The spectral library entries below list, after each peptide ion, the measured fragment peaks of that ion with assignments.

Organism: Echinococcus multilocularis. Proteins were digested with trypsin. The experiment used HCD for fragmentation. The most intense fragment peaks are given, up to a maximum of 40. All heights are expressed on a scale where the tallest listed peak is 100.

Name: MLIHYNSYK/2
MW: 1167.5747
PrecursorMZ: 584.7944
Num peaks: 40
84.081 27 K-NH3 immonium
86.097 54 L/I immonium
104.053 28 M immonium
110.072 62 H immonium
120.081 11
129.102 36 y(1)-H2O
130.087 28 y(1)-NH3
136.076 43 Y immonium
147.113 28 y(1)
155.081 11
166.061 10
171.149 10
172.116 26
175.119 12
199.180 8
216.427 22
216.451 13
216.470 8
217.137 100 a(2)
245.132 42 b(2)
251.151 13 internal-IH
288.202 7
301.129 14 internal-HY
302.667 11
310.175 11 y(2)
364.233 7 internal-LIH
397.159 8
406.190 47 y(6)++
415.172 8 internal-HYN
462.733 9 y(7)++
484.191 8
485.266 33
495.278 7 b(4)
502.209 9
511.251 16 y(4)
647.253 7
674.313 36 y(5)
811.371 32 y(6)
924.454 15 y(7)
969.518 10
Confidence: confident, 99%

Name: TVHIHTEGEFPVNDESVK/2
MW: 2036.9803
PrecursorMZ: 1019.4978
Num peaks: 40
147.113 16 y(1)
223.155 10 internal-HI-CO
239.112 6 internal-HT
251.150 20 internal-HI
265.129 5
276.145 6
302.648 27
311.172 5 internal-PVN
320.172 12 b(3)-H2O
333.213 9 y(3)
338.182 100 b(3)
370.197 7
378.213 10
423.270 7 a(4)
426.199 11 internal-PVND
444.247 5 y(4)-H2O
451.266 25 b(4)
462.254 12 y(4)
555.238 5 internal-PVNDE
560.328 5 a(5)
588.323 11 b(5)
691.323 13 y(6)
701.284 8
740.966 5
785.358 6 y(14)-H2O++
794.362 10 y(14)++
818.419 9 b(7)
875.430 5 b(8)
887.449 30 y(8)
888.433 10
922.460 8
1004.480 12 b(9)
1034.508 8 y(9)
1151.553 18 b(10)
1220.557 10 y(11)
1349.609 7 y(12)
1450.653 14 y(13)
1569.700 5 y(14)-H2O
1587.722 19 y(14)
1700.778 5
Confidence: confident, 99%

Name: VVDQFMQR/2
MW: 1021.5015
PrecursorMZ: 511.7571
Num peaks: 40
72.082 100 V immonium
74.061 8
84.045 10 Q-NH3 immonium
84.081 22
86.097 95
101.071 8 Q immonium
102.056 20
104.053 7 M immonium
110.072 20
120.081 67 F immonium
129.102 36
130.087 7
136.076 36
143.082 7
147.113 13
171.149 80 a(2)
175.119 40 y(1)
199.144 20 b(2)
219.079 9
225.098 27
244.092 10 internal-DQ
244.165 30
249.123 34
277.118 7
302.636 17
303.214 9
312.131 10
416.296 8
434.217 13 y(3)
531.323 9
556.253 8
581.287 18 y(4)
646.354 7
692.320 11 y(5)-NH3
709.340 25 y(5)
747.366 21
824.370 42 y(6)
862.420 10
863.434 7
923.444 9 y(7)
Confidence: confident, 99%